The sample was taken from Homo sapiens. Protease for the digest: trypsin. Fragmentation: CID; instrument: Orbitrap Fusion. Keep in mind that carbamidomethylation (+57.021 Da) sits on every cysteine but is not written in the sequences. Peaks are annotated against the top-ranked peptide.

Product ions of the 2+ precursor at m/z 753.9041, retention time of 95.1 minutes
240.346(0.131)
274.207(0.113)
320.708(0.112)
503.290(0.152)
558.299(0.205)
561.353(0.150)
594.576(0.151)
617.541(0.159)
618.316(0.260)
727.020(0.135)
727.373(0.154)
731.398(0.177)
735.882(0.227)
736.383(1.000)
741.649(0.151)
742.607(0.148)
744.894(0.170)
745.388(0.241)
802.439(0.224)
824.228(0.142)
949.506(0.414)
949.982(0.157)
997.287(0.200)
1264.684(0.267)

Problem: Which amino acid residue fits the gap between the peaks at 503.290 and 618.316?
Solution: The gap comes to 115.026. The residue that fits is aspartate (D), residue mass 115.027.

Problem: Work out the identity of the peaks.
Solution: 503.290: y4, 618.316: y5 +D, 731.398: y6 +I, 802.439: y7 +A, 949.506: y8 +F, 1264.684: y11 +AML, 558.299: b5, 744.894: precursor-H2O++, 745.388: precursor-NH3++

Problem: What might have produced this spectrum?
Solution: LEAMLFAIDEINK (very strong)

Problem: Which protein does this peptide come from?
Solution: Metabotropic glutamate receptor 3 (GRM3, Q14832), residues 69 to 81.

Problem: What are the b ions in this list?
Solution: b5.